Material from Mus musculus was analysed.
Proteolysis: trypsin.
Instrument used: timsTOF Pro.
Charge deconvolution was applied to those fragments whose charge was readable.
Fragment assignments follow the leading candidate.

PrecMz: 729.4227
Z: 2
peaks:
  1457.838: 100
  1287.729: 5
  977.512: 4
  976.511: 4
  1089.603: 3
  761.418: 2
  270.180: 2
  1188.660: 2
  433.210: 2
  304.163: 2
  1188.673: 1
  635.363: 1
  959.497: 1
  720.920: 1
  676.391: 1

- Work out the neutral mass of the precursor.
  1456.831 Da. Working: subtract the proton mass 1.00728 from the m/z, then multiply by 2.

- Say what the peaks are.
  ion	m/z
y2	304.163
y3	433.210
y6	761.418
y8	976.511
y9	1089.603
y10	1188.660
y11	1287.729
b3	270.180
y8-NH3	959.497
y11-H2O++	635.363
parent-NH3++	720.920
parent	1457.838
y8 M+1	977.512

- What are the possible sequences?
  {"GIVVLNTSLKEER": "99%"}